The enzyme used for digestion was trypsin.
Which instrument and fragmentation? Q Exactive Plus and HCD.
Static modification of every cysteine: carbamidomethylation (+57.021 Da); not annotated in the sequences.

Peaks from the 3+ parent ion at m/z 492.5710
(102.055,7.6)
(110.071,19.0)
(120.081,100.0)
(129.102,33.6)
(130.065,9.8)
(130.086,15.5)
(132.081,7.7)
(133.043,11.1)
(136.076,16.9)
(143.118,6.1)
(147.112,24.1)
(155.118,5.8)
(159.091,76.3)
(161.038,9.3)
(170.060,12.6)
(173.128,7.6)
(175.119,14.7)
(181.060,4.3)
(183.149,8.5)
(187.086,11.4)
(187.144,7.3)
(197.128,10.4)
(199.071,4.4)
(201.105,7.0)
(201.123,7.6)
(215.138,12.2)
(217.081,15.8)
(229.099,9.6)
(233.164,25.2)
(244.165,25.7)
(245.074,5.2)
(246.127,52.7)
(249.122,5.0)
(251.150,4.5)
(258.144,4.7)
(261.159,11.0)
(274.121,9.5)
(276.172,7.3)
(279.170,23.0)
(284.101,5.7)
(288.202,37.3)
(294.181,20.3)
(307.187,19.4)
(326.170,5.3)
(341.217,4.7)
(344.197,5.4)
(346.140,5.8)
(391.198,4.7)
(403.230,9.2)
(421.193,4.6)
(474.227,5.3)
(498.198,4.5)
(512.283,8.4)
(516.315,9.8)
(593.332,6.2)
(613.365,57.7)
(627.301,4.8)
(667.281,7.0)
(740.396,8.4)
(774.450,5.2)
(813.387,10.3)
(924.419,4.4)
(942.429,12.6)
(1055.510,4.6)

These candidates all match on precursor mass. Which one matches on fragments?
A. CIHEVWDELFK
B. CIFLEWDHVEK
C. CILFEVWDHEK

Answer: B
How many b and y ions does each candidate match? 4 for A, 7 for B and 4 for C.

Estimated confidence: 99%
Annotation:
  147.112 y1
  512.283 y4
  813.387 y6
  942.429 y7
  1055.510 y8
  274.121 b2
  421.193 b3
  129.102 y1-H2O
  130.086 y1-NH3
  258.144 y2-H2O
  924.419 y7-H2O
  133.043 a1
  246.127 a2
  102.055 Imm-E
  110.071 Imm-H
  120.081 Imm-F
  159.091 Imm-W